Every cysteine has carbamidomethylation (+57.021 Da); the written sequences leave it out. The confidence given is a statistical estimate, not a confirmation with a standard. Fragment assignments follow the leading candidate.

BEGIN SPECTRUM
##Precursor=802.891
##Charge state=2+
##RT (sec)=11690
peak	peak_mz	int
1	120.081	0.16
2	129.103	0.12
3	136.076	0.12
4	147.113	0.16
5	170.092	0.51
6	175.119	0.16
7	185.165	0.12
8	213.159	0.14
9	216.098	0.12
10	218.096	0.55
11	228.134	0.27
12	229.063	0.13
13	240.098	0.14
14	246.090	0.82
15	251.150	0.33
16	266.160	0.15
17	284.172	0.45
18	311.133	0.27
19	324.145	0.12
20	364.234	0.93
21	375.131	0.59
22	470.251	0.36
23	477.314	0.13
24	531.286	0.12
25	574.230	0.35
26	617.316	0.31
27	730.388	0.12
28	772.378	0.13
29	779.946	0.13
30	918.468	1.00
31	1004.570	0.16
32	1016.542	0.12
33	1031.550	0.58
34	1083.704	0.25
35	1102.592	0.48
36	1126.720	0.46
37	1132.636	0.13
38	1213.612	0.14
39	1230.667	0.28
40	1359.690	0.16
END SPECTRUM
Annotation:
y1 147.113
y2 284.172
y3 470.251
y4 617.316
y7 918.468
y8 1031.550
y9 1102.592
y11 1359.690
b2 246.090
b3 375.131
b5 574.230
y1-H2O 129.103
y2-H2O 266.160
y10-NH3 1213.612
b2-NH3 229.063
a2 218.096
WH internal 324.145
imm. F 120.081
Proposed sequence: NMEQALGMLFWHK
Probability: 99%
Modified residues: none
Formula: C73H109N19O18S2
Matched intensity: 56%
Bond coverage: 9 of 12
Source protein: REST corepressor 1 (RCOR1, Q9UKL0)
Residues: 163-175
Observed mass: 1603.767 Da
Order not shown by the fragments: N1-M2, G7-L9

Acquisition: Organism of origin: Homo sapiens. Fragmentation method: HCD.